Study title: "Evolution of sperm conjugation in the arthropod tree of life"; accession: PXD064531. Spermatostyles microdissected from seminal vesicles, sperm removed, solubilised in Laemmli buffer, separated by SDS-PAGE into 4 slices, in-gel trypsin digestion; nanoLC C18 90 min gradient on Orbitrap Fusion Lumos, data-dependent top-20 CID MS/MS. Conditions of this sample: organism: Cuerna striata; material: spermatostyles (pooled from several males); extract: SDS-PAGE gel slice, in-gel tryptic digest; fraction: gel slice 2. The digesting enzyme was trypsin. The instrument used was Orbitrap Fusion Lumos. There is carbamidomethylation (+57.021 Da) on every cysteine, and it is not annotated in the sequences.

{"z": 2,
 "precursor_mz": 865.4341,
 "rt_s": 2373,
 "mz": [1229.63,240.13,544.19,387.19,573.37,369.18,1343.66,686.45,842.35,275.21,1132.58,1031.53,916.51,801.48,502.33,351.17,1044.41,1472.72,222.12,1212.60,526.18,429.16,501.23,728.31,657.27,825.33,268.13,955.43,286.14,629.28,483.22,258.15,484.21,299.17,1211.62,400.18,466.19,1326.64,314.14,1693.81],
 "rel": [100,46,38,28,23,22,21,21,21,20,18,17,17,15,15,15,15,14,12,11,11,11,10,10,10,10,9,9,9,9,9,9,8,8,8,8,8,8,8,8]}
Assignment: EKENPTDDDIANLKK
Estimated probability: 0.99
Mods: none
Monoisotopic mass: 1728.8530 Da
Intensity explained: 79%
Cleavages seen: 11 of 14
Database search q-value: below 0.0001
Stretches of unproven order: E1-K2, N12-L13
Peak identities:
  240.13 b2-H2O
  258.15 b2
  275.21 y2
  299.17 internal IAN
  314.14 internal PTD
  369.18 b3-H2O
  387.19 b3
  429.16 internal PTDD
  483.22 b4-H2O
  484.21 b4-NH3
  501.23 b4
  502.33 y4
  544.19 internal PTDDD
  573.37 y5
  657.27 internal PTDDDI
  686.45 y6
  801.48 y7
  916.51 y8
  1031.53 y9
  1044.41 b9
  1132.58 y10
  1211.62 y11-H2O
  1212.60 y11-NH3
  1229.63 y11
  1326.64 y12-NH3
  1343.66 y12
  1472.72 y13